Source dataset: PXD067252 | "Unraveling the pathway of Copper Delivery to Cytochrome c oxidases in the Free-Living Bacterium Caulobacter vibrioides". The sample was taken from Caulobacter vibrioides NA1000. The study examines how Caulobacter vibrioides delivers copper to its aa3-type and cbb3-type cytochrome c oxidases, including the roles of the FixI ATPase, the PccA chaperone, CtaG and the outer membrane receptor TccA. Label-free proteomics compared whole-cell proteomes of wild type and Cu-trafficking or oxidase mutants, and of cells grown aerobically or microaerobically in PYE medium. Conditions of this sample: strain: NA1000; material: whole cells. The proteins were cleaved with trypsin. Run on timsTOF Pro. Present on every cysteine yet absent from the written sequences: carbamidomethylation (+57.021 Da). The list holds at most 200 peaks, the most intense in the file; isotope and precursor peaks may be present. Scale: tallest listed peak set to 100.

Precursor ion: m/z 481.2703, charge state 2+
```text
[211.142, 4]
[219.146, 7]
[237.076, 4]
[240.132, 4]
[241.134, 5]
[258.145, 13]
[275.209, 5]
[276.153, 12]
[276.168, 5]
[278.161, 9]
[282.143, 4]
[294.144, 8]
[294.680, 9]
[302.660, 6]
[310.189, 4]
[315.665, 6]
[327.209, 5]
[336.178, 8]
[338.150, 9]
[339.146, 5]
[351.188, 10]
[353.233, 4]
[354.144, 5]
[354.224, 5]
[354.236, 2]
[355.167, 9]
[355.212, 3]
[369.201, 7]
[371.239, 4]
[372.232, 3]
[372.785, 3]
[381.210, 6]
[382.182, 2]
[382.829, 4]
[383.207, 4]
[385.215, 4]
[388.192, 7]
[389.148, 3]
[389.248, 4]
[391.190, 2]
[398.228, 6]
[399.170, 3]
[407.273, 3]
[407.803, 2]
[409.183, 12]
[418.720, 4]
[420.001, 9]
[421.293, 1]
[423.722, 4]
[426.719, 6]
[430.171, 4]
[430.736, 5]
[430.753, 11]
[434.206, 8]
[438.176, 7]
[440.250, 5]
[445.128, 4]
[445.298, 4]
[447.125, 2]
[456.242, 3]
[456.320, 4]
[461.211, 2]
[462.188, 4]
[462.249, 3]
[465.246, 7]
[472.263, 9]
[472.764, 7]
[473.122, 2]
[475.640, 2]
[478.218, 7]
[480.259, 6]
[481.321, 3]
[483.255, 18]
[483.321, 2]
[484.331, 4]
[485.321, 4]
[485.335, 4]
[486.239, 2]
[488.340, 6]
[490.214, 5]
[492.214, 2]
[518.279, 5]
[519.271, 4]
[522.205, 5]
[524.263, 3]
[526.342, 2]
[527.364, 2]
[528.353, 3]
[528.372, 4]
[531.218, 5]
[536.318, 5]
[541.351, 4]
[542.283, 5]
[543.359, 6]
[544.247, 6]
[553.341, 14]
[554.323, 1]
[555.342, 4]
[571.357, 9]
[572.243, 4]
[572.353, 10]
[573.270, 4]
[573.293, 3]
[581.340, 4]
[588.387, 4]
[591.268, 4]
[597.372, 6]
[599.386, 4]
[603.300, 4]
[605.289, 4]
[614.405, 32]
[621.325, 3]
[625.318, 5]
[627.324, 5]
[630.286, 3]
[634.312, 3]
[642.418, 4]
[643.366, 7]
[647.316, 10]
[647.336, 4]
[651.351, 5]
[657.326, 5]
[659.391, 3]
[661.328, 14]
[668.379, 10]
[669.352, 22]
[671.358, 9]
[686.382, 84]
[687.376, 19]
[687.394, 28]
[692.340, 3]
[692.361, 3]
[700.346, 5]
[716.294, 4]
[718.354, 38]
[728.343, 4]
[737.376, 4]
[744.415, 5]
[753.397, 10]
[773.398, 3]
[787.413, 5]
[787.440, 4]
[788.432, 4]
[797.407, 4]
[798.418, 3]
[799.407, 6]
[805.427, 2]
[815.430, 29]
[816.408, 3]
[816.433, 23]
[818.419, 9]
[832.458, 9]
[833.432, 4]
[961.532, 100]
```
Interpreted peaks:
- 276.153: y2
- 478.218: y4
- 692.340: y6
- 805.427: y7
- 371.239: b3
- 484.331: b4
- 571.357: b5
- 686.382: b6
- 815.430: b7
- 258.145: y2-H2O
- 573.293: y5-H2O
- 787.413: y7-H2O
- 353.233: b3-H2O
- 553.341: b5-H2O
- 554.323: b5-NH3
- 668.379: b6-H2O
- 669.352: b6-NH3
- 797.407: b7-H2O
- 543.359: a5
- 472.263: p-H2O²⁺
- 961.532: p
- 472.764: p-H2O²⁺ M+1
- 816.433: b7 M+1
Best match: RLTISDEK
Conf.: probable, 95%
Modified residues: none | Chemical formula: C40H72N12O15 | Precursor mass error: +2.1 ppm | Bond coverage: 7 of 7 | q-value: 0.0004 | Protein match: Translocation and assembly module TamB C-terminal domain-containing protein (CCNA_01676, A0A0H3C8I6) | Location: 76-83 | Protein's organism: Caulobacter vibrioides